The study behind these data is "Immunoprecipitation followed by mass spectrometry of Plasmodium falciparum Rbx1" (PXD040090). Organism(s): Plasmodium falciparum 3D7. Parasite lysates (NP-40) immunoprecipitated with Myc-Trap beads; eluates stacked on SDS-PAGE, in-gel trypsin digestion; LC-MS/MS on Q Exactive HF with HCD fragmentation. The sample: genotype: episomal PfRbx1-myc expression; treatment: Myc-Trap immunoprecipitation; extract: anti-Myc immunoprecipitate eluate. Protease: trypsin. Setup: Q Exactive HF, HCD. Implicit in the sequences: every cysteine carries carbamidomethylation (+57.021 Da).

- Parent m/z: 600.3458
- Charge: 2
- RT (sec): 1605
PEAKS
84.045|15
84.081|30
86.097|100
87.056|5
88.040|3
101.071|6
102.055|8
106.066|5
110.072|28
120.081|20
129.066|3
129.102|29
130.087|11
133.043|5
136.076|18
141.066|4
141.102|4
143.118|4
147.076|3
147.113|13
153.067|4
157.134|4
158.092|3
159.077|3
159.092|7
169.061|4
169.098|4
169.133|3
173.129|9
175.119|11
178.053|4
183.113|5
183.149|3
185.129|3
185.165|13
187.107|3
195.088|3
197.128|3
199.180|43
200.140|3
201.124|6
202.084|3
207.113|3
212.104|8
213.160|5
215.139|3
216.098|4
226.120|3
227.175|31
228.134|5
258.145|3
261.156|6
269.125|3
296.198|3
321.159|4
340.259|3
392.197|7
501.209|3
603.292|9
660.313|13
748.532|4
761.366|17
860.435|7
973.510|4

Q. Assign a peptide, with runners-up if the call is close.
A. LIIVTGPNMGGK - 99%

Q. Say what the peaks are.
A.
immonium L/I	86.097
a(2)	199.180
b(2)	227.175
immonium K-NH3	84.081
y(1)-H2O	129.102
y(8)	761.366
y(7)	660.313
internal IV-CO	185.165
y(1)	147.113
y(1)-NH3	130.087
y(6)	603.292
internal VT-CO	173.129
internal PN	212.104
y(9)	860.435
y(4)	392.197
y(3)	261.156
internal VT	201.124
internal VT-H2O	183.113
immonium N	87.056
internal IV	213.160
internal TG-H2O	141.066
y(10)	973.510
b(3)	340.259
internal VTG	258.145
y(2)-NH3	187.107
internal GPN	269.125
internal TG	159.077

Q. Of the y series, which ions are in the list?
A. y1, y3, y4, y6, y7, y8, y9 and y10.

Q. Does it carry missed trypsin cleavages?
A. Missed cleavages: none.

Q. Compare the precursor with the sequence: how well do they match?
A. The deviation from the calculated m/z of 600.3445 is +2.2 ppm.

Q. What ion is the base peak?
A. The signal at m/z 86.097 is annotated immonium L/I: the immonium ion of leucine or isoleucine.